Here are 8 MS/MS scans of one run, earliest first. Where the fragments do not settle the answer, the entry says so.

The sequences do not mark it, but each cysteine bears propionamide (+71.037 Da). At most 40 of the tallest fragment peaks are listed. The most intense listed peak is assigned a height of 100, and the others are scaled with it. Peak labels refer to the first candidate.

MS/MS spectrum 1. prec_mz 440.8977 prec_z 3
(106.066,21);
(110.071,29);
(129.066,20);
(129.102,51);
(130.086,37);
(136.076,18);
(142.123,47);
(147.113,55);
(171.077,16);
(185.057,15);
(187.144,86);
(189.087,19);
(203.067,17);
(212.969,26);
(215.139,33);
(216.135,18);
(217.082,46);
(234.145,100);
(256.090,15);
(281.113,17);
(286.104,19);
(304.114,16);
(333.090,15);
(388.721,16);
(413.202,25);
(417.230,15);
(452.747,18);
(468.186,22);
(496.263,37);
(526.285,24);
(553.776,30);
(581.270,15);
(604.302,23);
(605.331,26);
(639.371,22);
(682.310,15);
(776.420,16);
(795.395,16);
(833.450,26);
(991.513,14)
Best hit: no peptide assigned

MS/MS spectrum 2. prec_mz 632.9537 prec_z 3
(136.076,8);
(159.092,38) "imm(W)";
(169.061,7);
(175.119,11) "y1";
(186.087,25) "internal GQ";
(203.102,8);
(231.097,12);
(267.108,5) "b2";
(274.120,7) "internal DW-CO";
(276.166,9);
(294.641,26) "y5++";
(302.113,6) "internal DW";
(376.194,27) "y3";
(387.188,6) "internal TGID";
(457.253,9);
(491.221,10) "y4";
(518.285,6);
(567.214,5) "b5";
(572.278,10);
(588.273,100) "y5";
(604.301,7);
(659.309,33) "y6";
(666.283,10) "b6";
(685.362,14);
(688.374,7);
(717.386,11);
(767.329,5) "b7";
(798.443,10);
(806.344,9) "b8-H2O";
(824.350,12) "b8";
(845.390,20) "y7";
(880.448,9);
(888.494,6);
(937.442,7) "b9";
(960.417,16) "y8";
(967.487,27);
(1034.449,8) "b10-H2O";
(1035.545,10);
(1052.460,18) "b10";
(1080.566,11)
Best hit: EHN(deam)GQVTGIDWAPDSNR 0.90; alternatively EHNGQ(deam)VTGIDWAPDSNR 0.10
Modifications: deamidation on N3; Matched intensity: 69%; Protein: Actin-related protein 2/3 complex subunit 1B (ARPC1B, Q58CQ2); Order not shown by the fragments: E1-H2, N3-Q5, S15-N16

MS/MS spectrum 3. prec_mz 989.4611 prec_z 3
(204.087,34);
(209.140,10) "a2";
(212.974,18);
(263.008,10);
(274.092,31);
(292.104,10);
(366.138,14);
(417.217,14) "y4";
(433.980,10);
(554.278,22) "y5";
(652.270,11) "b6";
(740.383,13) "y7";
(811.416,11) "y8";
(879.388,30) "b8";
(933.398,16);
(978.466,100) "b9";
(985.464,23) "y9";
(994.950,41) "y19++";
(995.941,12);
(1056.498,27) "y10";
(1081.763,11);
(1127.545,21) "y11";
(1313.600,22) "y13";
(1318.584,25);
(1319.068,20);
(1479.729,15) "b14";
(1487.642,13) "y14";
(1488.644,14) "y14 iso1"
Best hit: HVN(deam)GQDQVVPGLYACGEAACASVHGANR 0.75; alternatively HVNGQ(deam)DQVVPGLYACGEAACASVHGANR 0.05

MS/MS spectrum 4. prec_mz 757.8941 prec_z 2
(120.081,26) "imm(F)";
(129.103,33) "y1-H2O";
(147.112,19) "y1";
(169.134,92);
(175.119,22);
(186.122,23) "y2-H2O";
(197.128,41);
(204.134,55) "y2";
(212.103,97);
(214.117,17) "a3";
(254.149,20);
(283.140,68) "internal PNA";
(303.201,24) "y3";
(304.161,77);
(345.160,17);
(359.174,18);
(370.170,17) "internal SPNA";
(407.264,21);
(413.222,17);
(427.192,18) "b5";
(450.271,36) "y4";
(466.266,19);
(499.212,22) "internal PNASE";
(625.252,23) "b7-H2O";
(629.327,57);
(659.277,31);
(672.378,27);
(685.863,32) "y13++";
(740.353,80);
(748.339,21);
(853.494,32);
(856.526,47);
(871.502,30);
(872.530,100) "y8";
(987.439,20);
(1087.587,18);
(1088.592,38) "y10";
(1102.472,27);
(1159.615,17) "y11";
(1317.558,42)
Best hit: GSPNASEP(ox)PLVFVGK 0.35; alternatively GSPNASEPP(ox)LVFVGK 0.35

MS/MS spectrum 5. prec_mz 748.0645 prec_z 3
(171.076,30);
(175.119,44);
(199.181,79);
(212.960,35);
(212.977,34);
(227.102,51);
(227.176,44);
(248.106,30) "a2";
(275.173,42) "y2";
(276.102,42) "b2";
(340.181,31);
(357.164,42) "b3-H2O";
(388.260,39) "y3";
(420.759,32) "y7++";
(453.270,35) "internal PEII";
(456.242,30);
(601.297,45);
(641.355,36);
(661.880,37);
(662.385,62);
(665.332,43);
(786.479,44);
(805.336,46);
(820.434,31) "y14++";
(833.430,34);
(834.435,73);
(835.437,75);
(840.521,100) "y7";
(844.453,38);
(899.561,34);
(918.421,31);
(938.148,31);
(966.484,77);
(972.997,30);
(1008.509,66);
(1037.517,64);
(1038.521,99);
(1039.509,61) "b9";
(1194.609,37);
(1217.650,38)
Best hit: CTVQVTHQAQSFPEIIIQK via the M+1 peak 0.85; alternatively IIAEGANGPTTPEADKIFLER 0.10
Modifications: only the fixed ones; Matched intensity: 24%; Order not shown by the fragments: C1-T2, V3-V5, T6-A9, Q10-F12, P13-I16, Q18-K19

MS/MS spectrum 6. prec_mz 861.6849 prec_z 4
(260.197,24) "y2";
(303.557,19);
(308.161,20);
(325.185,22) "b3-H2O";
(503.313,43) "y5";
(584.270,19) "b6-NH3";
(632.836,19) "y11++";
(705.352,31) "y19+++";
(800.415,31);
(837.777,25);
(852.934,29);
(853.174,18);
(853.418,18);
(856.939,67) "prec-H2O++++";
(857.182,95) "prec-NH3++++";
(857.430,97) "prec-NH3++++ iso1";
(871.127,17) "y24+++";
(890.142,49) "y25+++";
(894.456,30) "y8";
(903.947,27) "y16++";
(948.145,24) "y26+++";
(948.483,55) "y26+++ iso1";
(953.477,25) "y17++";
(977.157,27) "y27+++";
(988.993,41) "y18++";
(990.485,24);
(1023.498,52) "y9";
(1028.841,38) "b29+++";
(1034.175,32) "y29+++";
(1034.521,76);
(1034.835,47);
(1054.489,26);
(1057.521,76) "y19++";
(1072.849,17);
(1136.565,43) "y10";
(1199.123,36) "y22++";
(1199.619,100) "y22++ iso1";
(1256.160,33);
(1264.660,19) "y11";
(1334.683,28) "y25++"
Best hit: QTIGNSCGTIGLIHAVANNQDKLEFEDGSVLK via the M+1 peak 0.70; alternatively QTIGN(deam)SCGTIGLIHAVANNQDKLEFEDGSVLK 0.25

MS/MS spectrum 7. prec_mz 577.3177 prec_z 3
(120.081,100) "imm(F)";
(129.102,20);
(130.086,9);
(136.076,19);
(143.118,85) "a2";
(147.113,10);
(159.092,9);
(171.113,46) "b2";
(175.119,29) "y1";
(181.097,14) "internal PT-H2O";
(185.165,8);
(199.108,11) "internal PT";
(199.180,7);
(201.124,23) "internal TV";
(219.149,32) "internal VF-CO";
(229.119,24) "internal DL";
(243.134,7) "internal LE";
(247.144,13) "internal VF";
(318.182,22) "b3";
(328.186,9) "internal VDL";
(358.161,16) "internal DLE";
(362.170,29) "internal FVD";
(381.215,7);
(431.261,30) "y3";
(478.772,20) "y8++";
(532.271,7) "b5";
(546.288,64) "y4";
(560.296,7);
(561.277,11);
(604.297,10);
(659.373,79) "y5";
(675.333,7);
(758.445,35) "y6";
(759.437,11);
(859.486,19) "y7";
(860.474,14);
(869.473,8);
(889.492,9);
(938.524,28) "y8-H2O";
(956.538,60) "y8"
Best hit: AVFVDLEPTVIDE(me)IR 0.85
Modifications: methylation on E13; Matched intensity: 83%; Protein: Tubulin alpha-4A chain (TUBA4A, P81948); Order not shown by the fragments: A1-V2, V4-D5, L6-E7, E13-I14

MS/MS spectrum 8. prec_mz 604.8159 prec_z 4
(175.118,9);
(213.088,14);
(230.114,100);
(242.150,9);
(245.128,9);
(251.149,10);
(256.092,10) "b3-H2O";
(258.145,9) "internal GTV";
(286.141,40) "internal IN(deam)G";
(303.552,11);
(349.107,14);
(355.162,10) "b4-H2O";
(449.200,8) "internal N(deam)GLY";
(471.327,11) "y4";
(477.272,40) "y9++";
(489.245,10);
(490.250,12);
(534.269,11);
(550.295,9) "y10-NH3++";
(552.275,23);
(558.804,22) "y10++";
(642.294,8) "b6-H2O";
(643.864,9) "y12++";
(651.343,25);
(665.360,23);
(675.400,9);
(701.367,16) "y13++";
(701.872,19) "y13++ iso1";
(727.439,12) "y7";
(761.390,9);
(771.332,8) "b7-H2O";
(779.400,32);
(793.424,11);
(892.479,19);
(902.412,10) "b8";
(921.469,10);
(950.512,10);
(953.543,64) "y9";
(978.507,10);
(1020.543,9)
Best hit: DGTVLCELIN(deam)GLYPEGQAPVKK 0.90
Modifications: deamidation on N10; Matched intensity: 43%; Order not shown by the fragments: D1-L8, G11-L12, P14-E15, G16-A18, P19-K22

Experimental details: In terms of species, the sample is from Bos taurus. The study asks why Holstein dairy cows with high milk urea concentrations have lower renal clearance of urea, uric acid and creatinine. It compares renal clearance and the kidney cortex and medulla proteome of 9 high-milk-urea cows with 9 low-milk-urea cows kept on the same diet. Experimental condition: strain: German Holstein; material: kidney cortex and medulla; medium: total mixed ration, 15% crude protein. Protease: trypsin. What were the spectra measured on? Q Exactive HF.